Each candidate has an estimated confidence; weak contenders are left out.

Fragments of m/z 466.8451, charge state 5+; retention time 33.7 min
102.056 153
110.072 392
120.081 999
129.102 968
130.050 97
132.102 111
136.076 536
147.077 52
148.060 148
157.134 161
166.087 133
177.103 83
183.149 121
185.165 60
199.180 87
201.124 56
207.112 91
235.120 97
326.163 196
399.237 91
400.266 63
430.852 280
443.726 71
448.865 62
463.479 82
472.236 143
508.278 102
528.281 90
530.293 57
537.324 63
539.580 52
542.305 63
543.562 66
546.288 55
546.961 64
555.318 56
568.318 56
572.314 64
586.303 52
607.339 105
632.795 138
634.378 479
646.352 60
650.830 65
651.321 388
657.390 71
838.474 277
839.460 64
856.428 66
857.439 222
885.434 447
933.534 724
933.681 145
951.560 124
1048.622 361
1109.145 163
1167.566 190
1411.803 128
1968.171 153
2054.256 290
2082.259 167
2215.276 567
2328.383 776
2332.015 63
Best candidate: RELHDPHYFSPIGFPHKRP
Probability: 99%
Modifications: none; Formula: C109H156N32O26; Calculated mass: 2329.1869 Da; Bond coverage: 10 of 18; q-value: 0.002; Species: Mus musculus; Precursor neutral mass: 2329.189 Da; Order not shown by the fragments: R1-L3, H4-D5, Y8-F9, S10-P11, G13-F14, K17-P19
Peak annotations:
102.056	immonium E
110.072	immonium H
120.081	immonium F
136.076	immonium Y
326.163	b5^2+
399.237	b3
400.266	y3
528.281	y13^3+
537.324	y4
568.318	y10^2+
632.795	b10-H2O^2+
634.378	y5
651.321	b5
838.474	y7
857.439	a7
885.434	b7
951.560	y8

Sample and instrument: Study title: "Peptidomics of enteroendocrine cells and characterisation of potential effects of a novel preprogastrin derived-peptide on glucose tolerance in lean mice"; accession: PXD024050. The sample comes from Mus musculus. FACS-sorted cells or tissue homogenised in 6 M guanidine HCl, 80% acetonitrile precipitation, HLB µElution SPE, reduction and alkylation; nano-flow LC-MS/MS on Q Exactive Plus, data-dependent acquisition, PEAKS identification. The peptides were measured without protease digestion.